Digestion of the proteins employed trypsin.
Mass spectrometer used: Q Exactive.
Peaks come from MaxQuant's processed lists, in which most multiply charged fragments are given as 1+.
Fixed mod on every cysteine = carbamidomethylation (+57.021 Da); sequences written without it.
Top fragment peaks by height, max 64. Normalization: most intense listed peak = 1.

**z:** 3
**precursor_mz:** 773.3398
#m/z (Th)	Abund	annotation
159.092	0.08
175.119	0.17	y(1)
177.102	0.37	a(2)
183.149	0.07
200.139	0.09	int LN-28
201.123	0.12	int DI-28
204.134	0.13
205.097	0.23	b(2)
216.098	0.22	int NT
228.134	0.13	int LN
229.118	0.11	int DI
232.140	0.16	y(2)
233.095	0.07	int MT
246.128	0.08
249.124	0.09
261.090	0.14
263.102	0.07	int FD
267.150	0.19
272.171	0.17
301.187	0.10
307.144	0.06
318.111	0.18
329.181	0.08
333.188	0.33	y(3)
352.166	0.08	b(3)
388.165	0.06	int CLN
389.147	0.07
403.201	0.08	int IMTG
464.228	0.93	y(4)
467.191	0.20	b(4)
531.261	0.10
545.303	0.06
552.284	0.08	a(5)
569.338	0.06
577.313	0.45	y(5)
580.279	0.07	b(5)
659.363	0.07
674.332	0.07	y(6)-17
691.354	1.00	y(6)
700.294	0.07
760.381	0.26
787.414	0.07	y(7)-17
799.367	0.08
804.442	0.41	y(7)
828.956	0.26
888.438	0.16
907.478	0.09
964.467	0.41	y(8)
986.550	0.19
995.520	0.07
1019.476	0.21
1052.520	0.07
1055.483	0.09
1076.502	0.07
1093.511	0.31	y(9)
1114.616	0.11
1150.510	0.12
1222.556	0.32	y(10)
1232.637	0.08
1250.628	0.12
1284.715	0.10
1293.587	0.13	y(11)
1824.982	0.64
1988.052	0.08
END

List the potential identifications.
1) GFFDIDDNTAEECLNIMTGR - 99%

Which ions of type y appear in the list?
y1, y2, y3, y4, y5, y6, y7, y8, y9, y10 and y11.

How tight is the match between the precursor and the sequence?
The expected m/z is 773.3403, making the error -0.7 ppm.